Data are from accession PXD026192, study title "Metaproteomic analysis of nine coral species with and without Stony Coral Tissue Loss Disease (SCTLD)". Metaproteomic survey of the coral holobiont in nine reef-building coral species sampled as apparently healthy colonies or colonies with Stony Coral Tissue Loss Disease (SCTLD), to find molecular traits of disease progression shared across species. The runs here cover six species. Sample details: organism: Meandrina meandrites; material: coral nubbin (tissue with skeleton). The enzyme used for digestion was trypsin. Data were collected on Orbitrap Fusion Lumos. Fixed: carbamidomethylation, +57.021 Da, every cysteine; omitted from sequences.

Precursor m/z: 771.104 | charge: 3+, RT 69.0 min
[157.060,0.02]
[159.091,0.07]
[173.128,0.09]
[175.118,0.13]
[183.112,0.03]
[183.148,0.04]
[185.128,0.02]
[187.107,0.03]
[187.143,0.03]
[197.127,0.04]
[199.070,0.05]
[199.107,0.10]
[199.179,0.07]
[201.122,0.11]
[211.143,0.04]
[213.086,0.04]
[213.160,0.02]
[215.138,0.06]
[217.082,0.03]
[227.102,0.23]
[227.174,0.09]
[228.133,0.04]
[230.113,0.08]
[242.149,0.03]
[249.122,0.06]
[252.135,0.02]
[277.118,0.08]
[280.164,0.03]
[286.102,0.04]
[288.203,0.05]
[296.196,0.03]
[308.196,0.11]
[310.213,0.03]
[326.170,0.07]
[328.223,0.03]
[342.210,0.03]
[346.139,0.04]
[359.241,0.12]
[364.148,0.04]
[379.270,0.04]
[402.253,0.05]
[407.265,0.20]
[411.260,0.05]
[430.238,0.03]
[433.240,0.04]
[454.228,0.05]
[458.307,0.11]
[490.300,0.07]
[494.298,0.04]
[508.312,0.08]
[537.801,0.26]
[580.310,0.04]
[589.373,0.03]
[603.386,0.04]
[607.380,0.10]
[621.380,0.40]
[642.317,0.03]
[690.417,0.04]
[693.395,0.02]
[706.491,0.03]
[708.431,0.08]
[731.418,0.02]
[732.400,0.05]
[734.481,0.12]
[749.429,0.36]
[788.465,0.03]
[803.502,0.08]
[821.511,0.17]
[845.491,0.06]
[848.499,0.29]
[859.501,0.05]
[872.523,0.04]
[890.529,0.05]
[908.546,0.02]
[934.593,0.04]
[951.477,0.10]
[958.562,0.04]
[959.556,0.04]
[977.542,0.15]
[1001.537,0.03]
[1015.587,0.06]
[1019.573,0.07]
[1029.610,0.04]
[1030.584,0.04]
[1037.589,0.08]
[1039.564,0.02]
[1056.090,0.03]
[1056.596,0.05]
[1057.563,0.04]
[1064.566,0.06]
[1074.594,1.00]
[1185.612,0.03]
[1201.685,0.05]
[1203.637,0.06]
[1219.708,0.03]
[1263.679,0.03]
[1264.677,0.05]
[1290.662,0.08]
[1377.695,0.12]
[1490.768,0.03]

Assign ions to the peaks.
y1 +R 175.118, y2 +L 288.203, y3 +A 359.241, y4 +V 458.307, y6 +QY 749.429, y7 +V 848.499, y8 +E 977.542, y9 +P 1074.594, y9++ 537.801, y10 +E 1203.637, y11 +S 1290.662, y12 +S 1377.695, y13 +L 1490.768, y19++ 1056.090, b2 +LS 201.122, b5 +PPL 508.312, b6 +V 607.380, b7 +T 708.431, b8 +L 821.511, b9 +L 934.593, y3-NH3 342.210, y6-NH3 732.400, y9-NH3 1057.563, y10-H2O 1185.612, b2-H2O 183.112, b3-H2O 280.164, b5-H2O 490.300, b6-H2O 589.373, b7-H2O 690.417, b8-H2O 803.502, a2 173.128, int. PL-CO 183.148, int. AL 185.128, int. TL-CO 187.143, int. TL-H2O 197.127, int. SE-H2O 199.070, int. EP-CO 199.107, int. LL-CO 199.179, int. PL 211.143, int. LV 213.160, int. TL 215.138, int. SE 217.082, int. EP 227.102, int. LL 227.174, int. VQ 228.133, int. PPL 308.196, int. PLV 310.213, int. PEV 326.170, int. TLL 328.223, int. PPLV 407.265, int. PLVT 411.260, int. PEVQ 454.228, y19++ 13C 1056.596

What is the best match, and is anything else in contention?
LSPPLVTLLSSEPEVQYVALR 0.99

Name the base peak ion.
It is y9 at m/z 1074.594: the last 9 residues (PEVQYVALR), charge 1+.

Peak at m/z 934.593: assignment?
That's b9 at m/z 934.593, in other words the first 9 residues (LSPPLVTLL), charge 1+.

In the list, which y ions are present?
y1, y2, y3, y4, y6, y7, y8, y9, y10, y11, y12, y13 and y19.

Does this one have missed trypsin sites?
None.